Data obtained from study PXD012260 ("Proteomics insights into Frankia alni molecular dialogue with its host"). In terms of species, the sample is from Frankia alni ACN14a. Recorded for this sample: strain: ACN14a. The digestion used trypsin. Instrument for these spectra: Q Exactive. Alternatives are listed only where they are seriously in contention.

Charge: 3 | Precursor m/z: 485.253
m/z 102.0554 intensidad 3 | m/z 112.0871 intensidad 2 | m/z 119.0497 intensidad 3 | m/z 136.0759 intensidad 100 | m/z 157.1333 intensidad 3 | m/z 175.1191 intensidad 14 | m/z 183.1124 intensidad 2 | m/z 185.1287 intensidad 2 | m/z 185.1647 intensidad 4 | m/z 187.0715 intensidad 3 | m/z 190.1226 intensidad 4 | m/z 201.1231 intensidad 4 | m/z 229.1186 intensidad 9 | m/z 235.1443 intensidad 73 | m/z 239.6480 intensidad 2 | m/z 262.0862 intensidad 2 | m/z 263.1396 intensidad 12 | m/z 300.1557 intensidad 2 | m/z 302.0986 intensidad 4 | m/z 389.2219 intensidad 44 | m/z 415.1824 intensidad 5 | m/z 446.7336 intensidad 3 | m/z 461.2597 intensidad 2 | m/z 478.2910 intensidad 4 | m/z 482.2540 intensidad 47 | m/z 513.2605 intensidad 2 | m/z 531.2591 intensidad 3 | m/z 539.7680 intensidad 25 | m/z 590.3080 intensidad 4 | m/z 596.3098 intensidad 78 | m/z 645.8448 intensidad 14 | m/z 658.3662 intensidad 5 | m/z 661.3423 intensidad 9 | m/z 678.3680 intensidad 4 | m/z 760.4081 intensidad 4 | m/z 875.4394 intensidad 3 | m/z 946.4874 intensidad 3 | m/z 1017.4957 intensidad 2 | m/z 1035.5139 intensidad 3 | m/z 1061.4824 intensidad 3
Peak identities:
  175.1191 y_1 +R
  478.2910 y_3 +FR
  239.6480 y_3²⁺
  678.3680 y_5 +AE
  389.2219 y_6²⁺ +V
  446.7336 y_7²⁺ +D
  482.2540 y_8²⁺ +A
  539.7680 y_9²⁺ +D
  596.3098 y_10²⁺ +L
  645.8448 y_11²⁺ +V
  263.1396 b_2 +YV
  461.2597 y_3-NH3
  590.3080 y_4-NH3
  661.3423 y_5-NH3
  760.4081 y_6-NH3
  875.4394 y_7-NH3
  531.2591 y_9-NH3²⁺
  235.1443 a_2
  187.0715 int DA
  201.1231 int LD-CO
  229.1186 int LD
  300.1557 int LDA
  302.0986 int DAD
  415.1824 int LDAD
  102.0554 imm(E)
  112.0871 imm(R-NH3)
  136.0759 imm(Y)
Top hit: YVLDADVAEFRR, probability 0.99
Elemental formula: C65H100N18O20; Calculated mass: 1452.7361 Da; Cleavages seen: 9 of 11; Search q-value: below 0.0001; Protein: Hydrolase (FRAAL3995, Q0RIN1); Position in protein: 267-278; Observed mass: 1452.737 Da; Order not shown by the fragments: A8-E9, F10-R11